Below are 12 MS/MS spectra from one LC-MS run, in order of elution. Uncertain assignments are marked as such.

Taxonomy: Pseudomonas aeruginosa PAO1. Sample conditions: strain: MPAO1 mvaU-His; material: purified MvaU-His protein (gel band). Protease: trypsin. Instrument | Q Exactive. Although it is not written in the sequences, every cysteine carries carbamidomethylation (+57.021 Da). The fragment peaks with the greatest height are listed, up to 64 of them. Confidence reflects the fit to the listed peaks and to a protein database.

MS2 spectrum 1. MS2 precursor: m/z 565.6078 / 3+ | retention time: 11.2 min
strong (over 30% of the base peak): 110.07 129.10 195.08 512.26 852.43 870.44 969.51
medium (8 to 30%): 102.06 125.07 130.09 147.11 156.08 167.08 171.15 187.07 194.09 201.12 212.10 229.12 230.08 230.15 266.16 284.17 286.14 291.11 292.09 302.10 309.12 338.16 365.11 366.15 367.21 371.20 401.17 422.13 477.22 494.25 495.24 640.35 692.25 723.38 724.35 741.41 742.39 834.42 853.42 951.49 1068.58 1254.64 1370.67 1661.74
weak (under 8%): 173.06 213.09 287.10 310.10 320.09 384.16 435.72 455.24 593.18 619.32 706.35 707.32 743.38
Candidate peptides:
1. NPNN(+0.98)GEVVETKGGNHK 0.60
2. NPN(+0.98)NGEVVETKGGNHK 0.25
3. N(+0.98)PNNGEVVETKGGNHK 0.05
Protein: MvaT DNA-binding domain-containing protein (PA2667, Q9I0H1)
Fragment assignments for the first candidate:
y1 +K 147.11
y2 +H 284.17
y4 +GN 455.24
y5 +G 512.26
y6 +K 640.35
y7 +T 741.41
y7++ 371.20
y8 +E 870.44
y8++ 435.72
y9 +V 969.51
y10 +V 1068.58
y12 +GE 1254.64
b2 +NP 212.10
y1-H2O 129.10
y1-NH3 130.09
y2-H2O 266.16
y5-NH3 495.24
y8-H2O 852.43
y8-NH3 853.42
y12-NH3++ 619.32
b2-H2O 194.09
b2-NH3 195.08
b3-NH3 309.12
internal-N(+0.98)G 173.06
internal-GE 187.07
internal-EV-CO 201.12
internal-EV 229.12
internal-NN(+0.98) 230.08
internal-TK 230.15
internal-GEV 286.14
internal-NN(+0.98)G 287.10
internal-N(+0.98)GE 302.10
internal-GGNH 366.15
internal-N(+0.98)GEV 401.17
immonium E 102.06
immonium H 110.07

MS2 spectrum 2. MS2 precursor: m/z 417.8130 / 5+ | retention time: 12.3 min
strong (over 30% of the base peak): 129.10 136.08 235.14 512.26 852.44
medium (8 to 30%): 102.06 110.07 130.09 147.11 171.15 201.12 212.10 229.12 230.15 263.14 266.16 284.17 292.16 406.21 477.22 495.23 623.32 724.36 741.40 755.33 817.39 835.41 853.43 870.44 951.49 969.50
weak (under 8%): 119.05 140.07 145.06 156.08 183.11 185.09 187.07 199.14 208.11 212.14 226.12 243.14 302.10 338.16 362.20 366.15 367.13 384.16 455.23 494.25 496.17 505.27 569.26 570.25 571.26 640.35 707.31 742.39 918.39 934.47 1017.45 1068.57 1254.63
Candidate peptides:
1. VYKNPNN(+0.98)GEVVETKGGNHK 0.80
2. VYKNPN(+0.98)NGEVVETKGGNHK 0.15
Positional isomers that this scan does not fully resolve.
Protein: MvaT DNA-binding domain-containing protein (PA2667, Q9I0H1)
Fragment assignments for the first candidate:
y1 +K 147.11
y2 +H 284.17
y4 +GN 455.23
y5 +G 512.26
y6 +K 640.35
y7 +T 741.40
y8 +E 870.44
y9 +V 969.50
y10 +V 1068.57
y12 +GE 1254.63
y14+++ +NN(+0.98) 495.23
b2 +VY 263.14
b4 +KN 505.27
b9 1017.45
y1-H2O 129.10
y1-NH3 130.09
y2-H2O 266.16
y6-NH3 623.32
y7-H2O++ 362.20
y8-H2O 852.44
y9-H2O 951.49
b16-H2O++ 835.41
a2 235.14
internal-VV-CO 171.15
internal-GE 187.07
internal-VV 199.14
internal-EV-CO 201.12
internal-NP 212.10
internal-TK-H2O 212.14
internal-EV 229.12
internal-TK 230.15
internal-KN 243.14
internal-YK 292.16
internal-N(+0.98)GE 302.10
internal-GGNH 366.15
internal-YKN 406.21
immonium E 102.06
immonium H 110.07
immonium Y 136.08

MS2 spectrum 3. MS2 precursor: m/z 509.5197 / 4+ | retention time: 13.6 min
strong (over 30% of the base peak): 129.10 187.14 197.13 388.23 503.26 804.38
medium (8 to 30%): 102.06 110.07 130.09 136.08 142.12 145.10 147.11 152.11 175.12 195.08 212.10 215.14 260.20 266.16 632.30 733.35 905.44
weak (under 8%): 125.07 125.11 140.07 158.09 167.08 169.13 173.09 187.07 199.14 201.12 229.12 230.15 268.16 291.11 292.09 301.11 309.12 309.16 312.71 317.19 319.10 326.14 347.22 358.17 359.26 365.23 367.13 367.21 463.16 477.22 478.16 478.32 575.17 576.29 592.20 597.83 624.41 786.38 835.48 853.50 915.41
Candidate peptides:
1. NPNNGEVVETKGGN(+0.98)HKVLK 0.70
2. NPNN(+0.98)GEVVETKGGNHKVLK 0.10
Fragment assignments for the first candidate:
y1 +K 147.11
y2 +L 260.20
y3 +V 359.26
y5 +HK 624.41
y5++ 312.71
y7+++ +GN(+0.98) 266.16
y8 +G 853.50
b2 +NP 212.10
b3 +N 326.14
y1-H2O 129.10
y1-NH3 130.09
y11-NH3++ 597.83
b2-NH3 195.08
b3-NH3 309.12
immonium E 102.06
immonium H 110.07

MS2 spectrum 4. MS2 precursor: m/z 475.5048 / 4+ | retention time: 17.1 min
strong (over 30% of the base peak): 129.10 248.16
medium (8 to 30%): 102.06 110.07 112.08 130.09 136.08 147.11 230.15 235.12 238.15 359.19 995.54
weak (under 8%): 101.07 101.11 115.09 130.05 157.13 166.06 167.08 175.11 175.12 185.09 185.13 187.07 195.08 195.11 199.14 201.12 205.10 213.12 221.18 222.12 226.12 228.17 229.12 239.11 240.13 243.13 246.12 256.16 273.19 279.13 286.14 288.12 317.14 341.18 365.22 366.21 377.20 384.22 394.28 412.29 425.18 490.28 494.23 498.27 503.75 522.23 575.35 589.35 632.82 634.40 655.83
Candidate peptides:
1. (+27.99)-VKQYKNPHTGEVIETK 0.35
Fragment assignments:
y1 +K 147.11
y2 +T 248.16
y3 +E 377.20
y4 +I 490.28
y5 +V 589.35
b2 +(+27.99)-VK 256.16
b3 +Q 384.22
b11++ 655.83
y1-H2O 129.10
y1-NH3 130.09
y2-H2O 230.15
y3-H2O 359.19
y9-H2O++ 498.27
b2-H2O 238.15
b3-H2O 366.21
b8-NH3++ 503.75
a2 228.17
internal-GE 187.07
internal-EV-CO 201.12
internal-EV 229.12
internal-PH 235.12
internal-HT 239.11
internal-IE 243.13
internal-GEV 286.14
internal-TGE 288.12
internal-HTGE 425.18
internal-PHTGE 522.23
immonium Q 101.07
immonium K 101.11
immonium E 102.06
immonium H 110.07
immonium Y 136.08

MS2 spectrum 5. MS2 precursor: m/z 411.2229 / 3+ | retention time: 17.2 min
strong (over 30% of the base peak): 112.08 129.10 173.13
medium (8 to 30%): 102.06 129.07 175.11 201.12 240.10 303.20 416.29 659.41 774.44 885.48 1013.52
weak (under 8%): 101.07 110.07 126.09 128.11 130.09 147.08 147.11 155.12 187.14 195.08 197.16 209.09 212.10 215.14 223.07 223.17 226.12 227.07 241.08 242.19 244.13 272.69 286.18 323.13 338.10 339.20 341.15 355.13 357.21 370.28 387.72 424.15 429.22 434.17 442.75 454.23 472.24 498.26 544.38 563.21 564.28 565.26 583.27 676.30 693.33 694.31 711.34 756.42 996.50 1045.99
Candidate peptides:
1. SLEQDDKLK(+27.99)K 0.90
Formula: C52H90N14O20; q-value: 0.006; Protein: MvaT (mvaT, Q9HW86)
Fragment assignments:
y1 +K 147.11
y2 +K(+27.99) 303.20
y3 +L 416.29
y4 +K 544.38
y4++ 272.69
y5 +D 659.41
y6 +D 774.44
y6++ 387.72
b2 +SL 201.12
y1-H2O 129.10
y1-NH3 130.09
y2-NH3 286.18
y6-H2O 756.42
y7-NH3 885.48
y7-H2O++ 442.75
y8-H2O 1013.52
a2 173.13
internal-KL 242.19
internal-DK 244.13
internal-DKL 357.21
internal-DDKL 472.24
immonium Q 101.07
immonium E 102.06

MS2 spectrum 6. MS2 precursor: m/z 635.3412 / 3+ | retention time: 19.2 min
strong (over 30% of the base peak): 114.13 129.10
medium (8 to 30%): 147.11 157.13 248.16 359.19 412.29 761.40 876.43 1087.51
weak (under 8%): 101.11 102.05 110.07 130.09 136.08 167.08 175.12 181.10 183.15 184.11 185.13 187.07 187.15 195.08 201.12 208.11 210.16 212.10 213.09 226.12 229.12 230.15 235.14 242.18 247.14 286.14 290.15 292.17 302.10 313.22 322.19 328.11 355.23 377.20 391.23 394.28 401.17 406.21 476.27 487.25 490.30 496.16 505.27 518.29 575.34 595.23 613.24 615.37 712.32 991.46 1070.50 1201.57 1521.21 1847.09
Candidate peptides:
1. ALKVYKNPNN(+0.98)GEVVETK 0.98
Formula: C84H138N22O28; Protein: MvaT DNA-binding domain-containing protein (PA2667, Q9I0H1)
Fragment assignments:
y1 +K 147.11
y2 +T 248.16
y3 +E 377.20
y4 +V 476.27
y5 +V 575.34
y7 +GE 761.40
y8 +N(+0.98) 876.43
y10 +PN 1087.51
y11 +N 1201.57
b2 +AL 185.13
b3 +K 313.22
b4 +V 412.29
y1-H2O 129.10
y1-NH3 130.09
y2-H2O 230.15
y3-H2O 359.19
y10-NH3 1070.50
b4-H2O 394.28
a2 157.13
internal-GEV 286.14
internal-N(+0.98)GE 302.10
internal-KVY 391.23
internal-N(+0.98)GEV 401.17
internal-YKN 406.21
immonium K 101.11
immonium E 102.05
immonium Y 136.08

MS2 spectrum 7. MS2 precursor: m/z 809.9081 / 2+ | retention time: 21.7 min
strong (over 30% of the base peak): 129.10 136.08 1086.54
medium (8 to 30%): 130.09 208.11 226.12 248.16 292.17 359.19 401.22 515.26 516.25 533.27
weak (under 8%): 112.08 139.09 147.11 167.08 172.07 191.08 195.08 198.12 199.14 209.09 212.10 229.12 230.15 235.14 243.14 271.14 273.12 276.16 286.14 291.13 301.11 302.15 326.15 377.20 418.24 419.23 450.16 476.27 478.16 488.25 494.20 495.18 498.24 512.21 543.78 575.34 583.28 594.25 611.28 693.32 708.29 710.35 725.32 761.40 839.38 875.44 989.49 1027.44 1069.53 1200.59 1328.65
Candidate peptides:
1. (+27.99)-VYKNPNNGEVVETK 0.85
Formula: C70H111N19O25; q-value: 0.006; Protein: MvaT DNA-binding domain-containing protein (PA2667, Q9I0H1)
Fragment assignments:
y1 +K 147.11
y2 +T 248.16
y3 +E 377.20
y4 +V 476.27
y5 +V 575.34
y7 +GE 761.40
y8 +N 875.44
y9 +N 989.49
y10 +P 1086.54
y10++ 543.78
y11 +N 1200.59
b2 +(+27.99)-VY 291.13
b3 +K 419.23
b4 +N 533.27
y1-H2O 129.10
y1-NH3 130.09
y2-H2O 230.15
y3-H2O 359.19
b2-H2O 273.12
b3-H2O 401.22
b4-H2O 515.26
b4-NH3 516.25
b9-NH3 1027.44
internal-NG 172.07
internal-VV 199.14
internal-NP 212.10
internal-EV 229.12
internal-KN 243.14
internal-GEV 286.14
internal-YK 292.17
internal-NGE 301.11
internal-NPN 326.15
internal-PNNGE 512.21
internal-PNNGEV 611.28
immonium Y 136.08

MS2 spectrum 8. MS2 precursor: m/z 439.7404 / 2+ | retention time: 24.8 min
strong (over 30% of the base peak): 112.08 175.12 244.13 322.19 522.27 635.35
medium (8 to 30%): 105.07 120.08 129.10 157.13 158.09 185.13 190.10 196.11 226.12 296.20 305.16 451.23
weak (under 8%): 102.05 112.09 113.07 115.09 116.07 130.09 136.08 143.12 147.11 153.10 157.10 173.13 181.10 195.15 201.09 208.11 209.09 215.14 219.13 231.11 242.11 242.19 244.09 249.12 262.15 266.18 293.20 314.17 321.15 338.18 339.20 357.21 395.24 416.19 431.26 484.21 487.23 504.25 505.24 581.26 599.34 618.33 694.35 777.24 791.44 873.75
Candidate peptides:
1. SK(+27.99)LAEFR 0.75
2. (+27.99)-SKLAEFR 0.10
Positional isomers that this scan does not fully resolve.
Protein: MvaT DNA-binding domain-containing protein (PA2667, Q9I0H1)
Fragment assignments for the first candidate:
y1 +R 175.12
y2 +F 322.19
y3 +E 451.23
y4 +A 522.27
y5 +L 635.35
y6 +K(+27.99) 791.44
b2 +SK(+27.99) 244.13
b3 +L 357.21
y1-NH3 158.09
y2-NH3 305.16
y4-H2O 504.25
y4-NH3 505.24
b2-H2O 226.12
b3-H2O 339.20
internal-LA-CO 157.13
internal-LA 185.13
internal-AE 201.09
internal-LAE 314.17
immonium E 102.05
immonium R-NH3 112.09
immonium F 120.08

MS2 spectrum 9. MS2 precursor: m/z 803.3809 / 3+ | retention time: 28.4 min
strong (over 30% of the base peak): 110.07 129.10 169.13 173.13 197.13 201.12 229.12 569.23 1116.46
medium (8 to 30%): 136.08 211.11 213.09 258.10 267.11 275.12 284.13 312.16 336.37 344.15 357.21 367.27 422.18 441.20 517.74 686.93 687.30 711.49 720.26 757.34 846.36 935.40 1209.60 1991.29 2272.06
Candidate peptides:
1. (+27.99)-TVDPVLKDPDAIYEHAGHHHE 0.35
Fragment assignments:
y3 +HHE 422.18
y6 +AGH 687.30
y9 +YEH 1116.46
b2 +(+27.99)-TV 229.12
b3 +D 344.15
b4 +P 441.20
y2-H2O 267.11
b2-H2O 211.11
a2 201.12
internal-PDA 284.13
internal-VDP 312.16
internal-LKD 357.21
immonium H 110.07
immonium Y 136.08

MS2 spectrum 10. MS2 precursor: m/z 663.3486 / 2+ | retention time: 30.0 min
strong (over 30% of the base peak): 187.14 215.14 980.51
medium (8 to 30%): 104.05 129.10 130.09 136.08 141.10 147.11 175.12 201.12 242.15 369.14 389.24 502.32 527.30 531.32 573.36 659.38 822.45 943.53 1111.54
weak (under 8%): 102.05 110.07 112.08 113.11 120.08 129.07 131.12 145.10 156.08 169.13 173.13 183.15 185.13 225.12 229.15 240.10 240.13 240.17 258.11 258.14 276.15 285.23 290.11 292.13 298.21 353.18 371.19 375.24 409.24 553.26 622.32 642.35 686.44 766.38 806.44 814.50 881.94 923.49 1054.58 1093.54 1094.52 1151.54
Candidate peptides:
1. TLMGTYQK(+27.99)SLR 0.85
Formula: C57H96N16O18S; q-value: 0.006; Protein: MvaT (mvaT, Q9HW86)
Fragment assignments:
y1 +R 175.12
y3 +SL 375.24
y4 +K(+27.99) 531.32
y5 +Q 659.38
y6 +Y 822.45
y7 +T 923.49
y8 +G 980.51
y9 +M 1111.54
b2 +TL 215.14
y5-NH3 642.35
y9-H2O 1093.54
y9-NH3 1094.52
a2 187.14
internal-SL-CO 173.13
internal-SL 201.12
internal-MGT 290.11
internal-YQ 292.13
immonium M 104.05
immonium Y 136.08

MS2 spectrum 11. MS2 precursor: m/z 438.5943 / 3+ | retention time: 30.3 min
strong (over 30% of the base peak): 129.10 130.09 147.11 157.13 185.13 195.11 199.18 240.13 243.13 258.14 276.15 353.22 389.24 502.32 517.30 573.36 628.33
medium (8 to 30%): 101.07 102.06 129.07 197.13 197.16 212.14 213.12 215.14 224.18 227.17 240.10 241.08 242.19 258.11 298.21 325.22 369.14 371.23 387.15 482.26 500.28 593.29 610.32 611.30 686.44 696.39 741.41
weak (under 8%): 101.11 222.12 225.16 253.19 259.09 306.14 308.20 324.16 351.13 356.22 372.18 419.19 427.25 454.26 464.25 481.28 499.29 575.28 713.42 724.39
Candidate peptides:
1. KLQEQ(+0.98)LALLEK 0.55
2. KLQ(+0.98)EQLALLEK 0.40
Positional isomers that this scan does not fully resolve.
Protein: MvaT DNA-binding domain-containing protein (PA2667, Q9I0H1)
Fragment assignments for the first candidate:
y1 +K 147.11
y2 +E 276.15
y3 +L 389.24
y4 +L 502.32
y5 +A 573.36
y6 +L 686.44
b2 +KL 242.19
b4 +QE 499.29
b5 +Q(+0.98) 628.33
b6 +L 741.41
y1-H2O 129.10
y1-NH3 130.09
y2-H2O 258.14
y3-H2O 371.23
y8-NH3++ 464.25
b2-H2O 224.18
b2-NH3 225.16
b3-NH3 353.22
b4-H2O 481.28
b4-NH3 482.26
b5-H2O 610.32
b5-NH3 611.30
b6-NH3 724.39
b8-H2O++ 454.26
a1 101.11
a6 713.42
internal-LA-CO 157.13
internal-LA 185.13
internal-LL-CO 199.18
internal-Q(+0.98)L-CO 215.14
internal-LL 227.17
internal-QE-H2O 240.10
internal-EQ(+0.98)-H2O 241.08
internal-Q(+0.98)L 243.13
internal-QE 258.11
internal-EQ(+0.98) 259.09
internal-LAL 298.21
internal-LLE 356.22
internal-QEQ(+0.98)-H2O 369.14
internal-EQ(+0.98)L 372.18
internal-QEQ(+0.98) 387.15
internal-Q(+0.98)LAL 427.25
immonium E 102.06

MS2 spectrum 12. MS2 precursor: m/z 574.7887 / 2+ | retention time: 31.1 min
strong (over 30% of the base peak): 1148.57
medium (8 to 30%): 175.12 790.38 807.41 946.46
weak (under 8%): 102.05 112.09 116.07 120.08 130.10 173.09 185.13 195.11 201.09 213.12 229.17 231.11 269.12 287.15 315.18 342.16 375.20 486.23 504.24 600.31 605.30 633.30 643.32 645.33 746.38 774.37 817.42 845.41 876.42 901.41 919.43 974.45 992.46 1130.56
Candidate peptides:
1. (+27.99)-LAEFREAER 0.90
Formula: C49H77N15O17; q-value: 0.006; Protein: MvaT DNA-binding domain-containing protein (PA2667, Q9I0H1)
Fragment assignments:
y1 +R 175.12
y3 +AE 375.20
y4 +E 504.24
y6 +FR 807.41
b2 +(+27.99)-LA 213.12
b3 +E 342.16
b5 +FR 645.33
b6 +E 774.37
b7 +A 845.41
b8 +E 974.45
y4-H2O 486.23
y5-NH3 643.32
y6-NH3 790.38
y7-NH3 919.43
b2-H2O 195.11
a2 185.13
a6 746.38
a7 817.42
a8 946.46
precursor 1148.57
internal-AE-CO 173.09
internal-AE 201.09
immonium R-NH3 112.09
immonium F 120.08